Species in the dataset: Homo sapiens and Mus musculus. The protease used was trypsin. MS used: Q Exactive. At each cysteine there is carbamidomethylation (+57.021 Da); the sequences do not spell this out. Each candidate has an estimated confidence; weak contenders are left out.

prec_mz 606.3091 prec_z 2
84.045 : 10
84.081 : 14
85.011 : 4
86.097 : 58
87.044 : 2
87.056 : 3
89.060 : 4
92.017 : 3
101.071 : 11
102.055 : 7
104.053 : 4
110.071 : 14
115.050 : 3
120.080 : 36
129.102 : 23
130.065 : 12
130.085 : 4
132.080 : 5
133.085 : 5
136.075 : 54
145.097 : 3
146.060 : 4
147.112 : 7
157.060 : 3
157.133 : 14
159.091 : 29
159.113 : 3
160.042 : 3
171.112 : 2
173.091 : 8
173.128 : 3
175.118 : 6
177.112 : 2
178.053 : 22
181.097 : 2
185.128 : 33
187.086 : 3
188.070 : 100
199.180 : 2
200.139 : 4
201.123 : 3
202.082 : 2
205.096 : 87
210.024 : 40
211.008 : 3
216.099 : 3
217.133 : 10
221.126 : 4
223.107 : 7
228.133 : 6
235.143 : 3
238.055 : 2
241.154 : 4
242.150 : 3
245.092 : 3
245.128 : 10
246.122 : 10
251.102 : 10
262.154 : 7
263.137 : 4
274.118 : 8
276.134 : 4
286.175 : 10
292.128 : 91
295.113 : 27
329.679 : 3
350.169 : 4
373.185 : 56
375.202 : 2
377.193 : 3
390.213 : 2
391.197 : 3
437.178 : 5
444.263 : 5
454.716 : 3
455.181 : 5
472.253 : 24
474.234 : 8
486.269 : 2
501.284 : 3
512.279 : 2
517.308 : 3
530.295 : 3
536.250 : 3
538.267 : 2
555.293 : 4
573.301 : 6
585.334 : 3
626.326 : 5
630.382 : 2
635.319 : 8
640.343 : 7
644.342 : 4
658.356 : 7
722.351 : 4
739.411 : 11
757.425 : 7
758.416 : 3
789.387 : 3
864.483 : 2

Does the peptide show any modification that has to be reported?
No modifications to list.

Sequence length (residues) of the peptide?
Peptide length = 10 residues.

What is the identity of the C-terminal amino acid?
Tryptophan, W.

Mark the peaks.
205.096: y1 +W
292.128: y2 +S
185.128: b2 +IA
286.175: b3 +T
530.295: b5 +PF
658.356: b6 +Q
757.425: b7 +V
187.086: y1-18
274.118: y2-18
437.178: y3-18
536.250: y4-18
640.343: b6-18
739.411: b7-18
157.133: a2
145.097: AT-28 internal
173.091: AT internal
200.139: QV-28 internal
217.133: PF-28 internal
223.107: YS-28 internal
228.133: QV internal
235.143: VY-28 internal
245.128: PF internal
251.102: YS internal
263.137: VY internal
276.134: FQ internal
350.169: VYS internal
373.185: PFQ internal
375.202: FQV internal
391.197: QVY internal
472.253: PFQV internal
474.234: TPFQ internal
538.267: FQVY internal
635.319: PFQVY internal
722.351: PFQVYS internal
84.045: immonium Q-17
86.097: immonium L/I
101.071: immonium Q
120.080: immonium F
136.075: immonium Y
159.091: immonium W

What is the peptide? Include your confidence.
IATPFQVYSW
Estimated confidence: 0.99

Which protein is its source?
Clustered mitochondria protein homolog (CLUH, O75153, Homo sapiens), residues 313 to 322 (not unique: other genes encoding it, 1).

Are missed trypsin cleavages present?
Missed sites: 0.

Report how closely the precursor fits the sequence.
+1.1 ppm, based on a calculated m/z of 606.3084.